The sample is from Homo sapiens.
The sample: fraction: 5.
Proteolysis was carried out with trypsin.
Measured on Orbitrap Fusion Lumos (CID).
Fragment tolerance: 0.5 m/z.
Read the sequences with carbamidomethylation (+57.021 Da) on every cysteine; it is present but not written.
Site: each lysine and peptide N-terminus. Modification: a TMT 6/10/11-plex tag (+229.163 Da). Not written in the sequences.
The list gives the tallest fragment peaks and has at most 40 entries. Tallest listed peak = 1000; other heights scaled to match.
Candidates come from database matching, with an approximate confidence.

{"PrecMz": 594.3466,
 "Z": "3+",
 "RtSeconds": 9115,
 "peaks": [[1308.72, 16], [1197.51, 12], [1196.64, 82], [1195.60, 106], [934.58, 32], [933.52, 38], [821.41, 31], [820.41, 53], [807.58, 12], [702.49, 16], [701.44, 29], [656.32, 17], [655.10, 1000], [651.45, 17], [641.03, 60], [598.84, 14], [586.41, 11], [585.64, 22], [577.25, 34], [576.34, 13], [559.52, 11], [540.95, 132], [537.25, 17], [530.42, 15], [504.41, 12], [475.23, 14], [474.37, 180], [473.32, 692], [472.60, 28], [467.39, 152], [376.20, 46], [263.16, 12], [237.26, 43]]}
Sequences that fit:
- SIFDQLFDIPK (very strong, 99%)
Mods: only the fixed ones; Calculated mass: 1780.0177 Da; From protein: Splicing factor 3A subunit 3 (SF3A3, Q12874); Position in protein: 165-175; Protein's organism: Homo sapiens; Neutral mass: 1780.018 Da
Peak labels: {"y2^2": 237.26, "y1": 376.20, "b6^2": 467.39, "y2": 473.32, "y2 13C": 474.37, "b7^2": 540.95, "b3": 577.25, "b9^2": 655.10, "y4": 701.44, "y4 13C": 702.49, "b5": 820.41, "b5 13C": 821.41, "b6": 933.52, "b8": 1195.60, "b8 13C": 1196.64, "b9": 1308.72}